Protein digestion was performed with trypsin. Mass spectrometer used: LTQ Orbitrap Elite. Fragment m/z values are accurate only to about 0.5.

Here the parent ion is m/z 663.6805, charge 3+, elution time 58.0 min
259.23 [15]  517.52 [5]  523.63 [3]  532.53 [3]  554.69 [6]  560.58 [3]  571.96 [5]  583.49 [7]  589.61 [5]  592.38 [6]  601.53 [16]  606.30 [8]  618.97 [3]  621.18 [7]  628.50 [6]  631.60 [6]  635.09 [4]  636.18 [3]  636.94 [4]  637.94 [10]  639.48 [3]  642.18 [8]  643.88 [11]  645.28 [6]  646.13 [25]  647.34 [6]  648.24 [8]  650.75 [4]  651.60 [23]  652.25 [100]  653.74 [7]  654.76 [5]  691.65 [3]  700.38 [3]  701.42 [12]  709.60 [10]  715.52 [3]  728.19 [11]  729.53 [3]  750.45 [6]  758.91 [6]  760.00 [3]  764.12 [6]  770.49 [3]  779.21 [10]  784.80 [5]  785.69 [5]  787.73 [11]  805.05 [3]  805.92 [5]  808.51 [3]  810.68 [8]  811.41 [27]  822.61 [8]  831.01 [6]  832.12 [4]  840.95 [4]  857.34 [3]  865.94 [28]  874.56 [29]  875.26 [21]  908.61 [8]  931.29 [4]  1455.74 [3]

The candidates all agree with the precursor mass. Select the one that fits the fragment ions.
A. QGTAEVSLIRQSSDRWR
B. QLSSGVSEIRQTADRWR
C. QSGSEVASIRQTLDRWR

Option B: QLSSGVSEIRQTADRWR. Matched ions (b and y): 6 for A, 11 for B and 6 for C.

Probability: 0.99
Annotated peaks:
- y3++, 259.23
- y9++, 601.53
- b7-NH3+, 642.18
- b12++, 643.88
- y11++, 709.60
- y12++, 758.91
- y13++, 787.73
- y14++, 831.01
- y15-NH3++ or y15-H2O++, 865.94
- y15++, 874.56
- y16++, 931.29
- b14-NH3+, 1455.74